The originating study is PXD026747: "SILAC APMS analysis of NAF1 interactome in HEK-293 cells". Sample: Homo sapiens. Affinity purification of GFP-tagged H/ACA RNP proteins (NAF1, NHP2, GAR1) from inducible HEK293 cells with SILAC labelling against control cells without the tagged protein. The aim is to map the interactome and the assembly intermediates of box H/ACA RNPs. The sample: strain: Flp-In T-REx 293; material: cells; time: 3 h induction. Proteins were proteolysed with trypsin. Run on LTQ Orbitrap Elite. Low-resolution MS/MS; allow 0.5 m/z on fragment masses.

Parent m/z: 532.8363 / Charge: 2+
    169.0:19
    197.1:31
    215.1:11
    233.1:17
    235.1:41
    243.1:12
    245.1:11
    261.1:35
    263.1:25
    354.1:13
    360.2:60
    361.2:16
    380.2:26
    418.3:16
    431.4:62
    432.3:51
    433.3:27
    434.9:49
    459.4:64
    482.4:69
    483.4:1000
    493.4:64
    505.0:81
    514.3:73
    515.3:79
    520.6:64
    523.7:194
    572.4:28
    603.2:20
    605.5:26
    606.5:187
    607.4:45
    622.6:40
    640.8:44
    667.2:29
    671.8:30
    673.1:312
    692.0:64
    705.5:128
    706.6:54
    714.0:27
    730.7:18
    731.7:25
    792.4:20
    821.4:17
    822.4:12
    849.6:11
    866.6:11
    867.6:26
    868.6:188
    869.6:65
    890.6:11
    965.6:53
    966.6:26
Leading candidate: VPYVIISAAK[Label:2H(4)], 0.99
Modified residues: a SILAC label on K10 | Calculated mass: 1063.6579 Da | Mass error: +0.1 ppm | Share of listed intensity explained: 63% | Bond coverage: 6 of 9 | Protein: DNA polymerase delta catalytic subunit (POLD1, P28340) | Precursor neutral mass: 1063.658 Da
Peak assignments:
380.2  y4
493.4  y5
606.5  y6
705.5  y7
868.6  y8
434.9  y8^2
965.6  y9
483.4  y9^2
197.1  b2
360.2  b3
459.4  b4
572.4  b5
431.4  a4
523.7  precursor-H2O^2
361.2  b3 iso1
607.4  y6 iso1
706.6  y7 iso1
869.6  y8 iso1
966.6  y9 iso1